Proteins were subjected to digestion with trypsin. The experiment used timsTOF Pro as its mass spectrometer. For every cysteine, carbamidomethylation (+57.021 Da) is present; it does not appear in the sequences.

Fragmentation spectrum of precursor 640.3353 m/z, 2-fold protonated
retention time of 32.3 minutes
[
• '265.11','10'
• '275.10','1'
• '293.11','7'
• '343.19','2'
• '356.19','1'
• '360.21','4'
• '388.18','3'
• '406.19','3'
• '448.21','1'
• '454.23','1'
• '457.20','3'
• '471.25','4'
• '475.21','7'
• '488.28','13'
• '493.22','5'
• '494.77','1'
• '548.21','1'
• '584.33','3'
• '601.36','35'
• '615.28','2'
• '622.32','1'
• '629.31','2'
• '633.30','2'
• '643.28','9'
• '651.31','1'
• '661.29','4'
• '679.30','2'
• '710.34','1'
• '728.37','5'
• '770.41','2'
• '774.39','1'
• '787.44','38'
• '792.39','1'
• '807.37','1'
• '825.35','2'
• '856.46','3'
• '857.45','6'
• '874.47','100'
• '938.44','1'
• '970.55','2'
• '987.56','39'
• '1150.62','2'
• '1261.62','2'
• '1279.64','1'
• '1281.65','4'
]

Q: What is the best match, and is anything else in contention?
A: EYISWLQNVK (0.99)

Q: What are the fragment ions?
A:
| m/z | ion |
|---|---|
| 874.47 | y7 |
| 987.56 | y8 |
| 787.44 | y6 |
| 601.36 | y5 |
| 488.28 | y4 |
| 265.11 | a2 |
| 475.21 | b4-H2O |
| 293.11 | b2 |
| 857.45 | y7-NH3 |
| 493.22 | b4 |
| 661.29 | b5-H2O |
| 471.25 | y4-NH3 |
| 406.19 | b3 |
| 856.46 | y7-H2O |
| 584.33 | y5-NH3 |
| 388.18 | b3-H2O |
| 679.30 | b5 |
| 770.41 | y6-NH3 |
| 343.19 | y3-NH3 |
| 1150.62 | y9 |
| 774.39 | b6-H2O |
| 792.39 | b6 |
| 275.10 | b2-H2O |
| 651.31 | a5 |
| 356.19 | int. LQN |

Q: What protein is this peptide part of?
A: Mitochondrial glyco protein (PDIGIT_LOCUS12127, A0A9W4XSG3), residues 303 to 312.

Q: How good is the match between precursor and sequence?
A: Computed m/z 640.3377, giving -3.7 ppm error.

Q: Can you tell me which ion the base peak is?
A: The ion observed at m/z 874.47 is y7. It represents the last 7 residues (SWLQNVK), charge 1+.

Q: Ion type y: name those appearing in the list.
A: y4, y5, y6, y7, y8 and y9.